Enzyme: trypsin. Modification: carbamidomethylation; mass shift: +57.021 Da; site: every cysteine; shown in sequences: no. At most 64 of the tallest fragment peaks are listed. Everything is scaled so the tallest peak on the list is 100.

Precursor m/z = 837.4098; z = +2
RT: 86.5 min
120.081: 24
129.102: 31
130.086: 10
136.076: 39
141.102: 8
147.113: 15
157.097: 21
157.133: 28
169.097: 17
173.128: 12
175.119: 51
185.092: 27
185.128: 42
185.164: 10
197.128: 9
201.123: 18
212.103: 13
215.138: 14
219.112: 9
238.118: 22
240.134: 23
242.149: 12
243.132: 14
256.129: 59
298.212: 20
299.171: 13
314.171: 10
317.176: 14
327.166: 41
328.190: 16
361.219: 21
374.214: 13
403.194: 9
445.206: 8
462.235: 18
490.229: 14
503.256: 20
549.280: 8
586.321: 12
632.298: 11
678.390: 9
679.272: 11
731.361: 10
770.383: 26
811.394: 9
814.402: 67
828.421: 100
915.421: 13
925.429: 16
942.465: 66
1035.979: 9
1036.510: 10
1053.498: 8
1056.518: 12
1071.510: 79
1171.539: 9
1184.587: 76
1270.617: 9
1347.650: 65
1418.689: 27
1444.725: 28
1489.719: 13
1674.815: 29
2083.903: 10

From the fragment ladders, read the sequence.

The uncharged mass of the precursor at m/z 837.4098 (2+) is 1672.805 Da.

With water plus a proton (19.018) as the starting point, the y ladder from the C-terminus reads:
y1 175.119: +156.101 = R
y3 374.214: +199.095 = possibly A + Q
y4 503.256: +129.042 = E
y5 632.298: +129.042 = E
y6 731.361: +99.063 = V
y7 828.421: +97.060 = P
y8 942.465: +114.044 = N
y9 1071.510: +129.045 = E
y10 1184.587: +113.077 = L/I
y11 1347.650: +163.063 = Y
y12 1418.689: +71.039 = A
y13 1489.719: +71.030 = A
Delta (MH+ - last y): 184.09 = possibly P + S

b-ion ladder, read starting at the N-terminus, from a single proton (1.007):
b2 185.092: +184.085 = possibly P + S
b3 256.129: +71.037 = A
b4 327.166: +71.037 = A
b5 490.229: +163.063 = Y

Partial sequence: <184.085>AAYLENPVEE<199.095>R. Any L could be I.

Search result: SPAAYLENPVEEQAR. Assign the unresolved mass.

184.085 = SP (calculated 184.085)
199.095 = QA (calculated 199.096)
The peptide's calculated mass is 1672.806 Da.

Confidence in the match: high
Fragment matches: y1 (175.119), y3 (374.214), y4 (503.256), y5 (632.298), y6 (731.361), y7 (828.421), y8 (942.465), y9 (1071.510), y10 (1184.587), y11 (1347.650), y12 (1418.689), y13 (1489.719), b2 (185.092), b3 (256.129), b4 (327.166), b5 (490.229), y7-NH3 (811.394), y9-H2O (1053.498), b3-H2O (238.118), a2 (157.097), a4 (299.171), a5 (462.235), internal-PA-CO (141.102), internal-PA (169.097), internal-PV (197.128), internal-NP (212.103), internal-LE-CO (215.138), internal-PAA (240.134), internal-LE (243.132), internal-PAAY (403.194), imm Y (136.076)